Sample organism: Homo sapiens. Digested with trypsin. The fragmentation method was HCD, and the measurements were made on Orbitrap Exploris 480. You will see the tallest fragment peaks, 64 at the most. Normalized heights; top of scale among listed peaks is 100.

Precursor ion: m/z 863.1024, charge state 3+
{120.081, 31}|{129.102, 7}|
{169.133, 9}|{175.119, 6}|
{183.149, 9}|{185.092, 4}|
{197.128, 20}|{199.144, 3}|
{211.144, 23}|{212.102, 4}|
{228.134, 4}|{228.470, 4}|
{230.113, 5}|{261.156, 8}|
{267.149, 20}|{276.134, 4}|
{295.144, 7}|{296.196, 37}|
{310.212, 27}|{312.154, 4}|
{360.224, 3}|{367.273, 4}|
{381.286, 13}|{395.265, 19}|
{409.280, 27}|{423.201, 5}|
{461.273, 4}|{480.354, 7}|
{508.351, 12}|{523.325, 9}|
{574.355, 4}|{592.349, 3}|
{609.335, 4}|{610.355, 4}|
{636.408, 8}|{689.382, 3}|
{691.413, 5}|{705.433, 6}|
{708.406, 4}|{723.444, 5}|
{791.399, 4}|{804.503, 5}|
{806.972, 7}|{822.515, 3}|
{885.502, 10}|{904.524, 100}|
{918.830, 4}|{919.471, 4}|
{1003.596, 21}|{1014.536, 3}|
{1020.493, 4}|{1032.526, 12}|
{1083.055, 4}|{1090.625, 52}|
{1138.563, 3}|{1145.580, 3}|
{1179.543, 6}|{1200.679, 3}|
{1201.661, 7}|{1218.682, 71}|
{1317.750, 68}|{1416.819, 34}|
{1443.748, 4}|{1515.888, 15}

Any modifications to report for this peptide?
No, none.

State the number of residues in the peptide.
Residue count: 23.

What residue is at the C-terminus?
Lysine, K.

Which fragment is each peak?
m/z 120.081: F immonium
m/z 129.102: y1-H2O
m/z 261.156: y2
m/z 267.149: a2
m/z 295.144: b2
m/z 360.224: y3
m/z 423.201: b3
m/z 461.273: y4
m/z 574.355: y5
m/z 689.382: y6
m/z 885.502: y8
m/z 919.471: y17++
m/z 1014.536: y9
m/z 1032.526: y19++
m/z 1083.055: y20++
m/z 1138.563: y21-NH3++
m/z 1145.580: y10
m/z 1443.748: y13

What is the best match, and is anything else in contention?
FFQTPEGLSHGIQMEPVDLTVNK
Probability: 0.99
Probable second peptide in the scan: IPVVVQSVPVVYTAVR (2+), giving y1 175.119, b2 211.144, b3 310.212, b4 409.280, b5 508.351, y5 609.335, b6 636.408, y6 708.406, b7 723.444, y8 904.524, y9 1003.596, y10 1090.625, y11 1218.682, y12 1317.750, y13 1416.819, y14 1515.888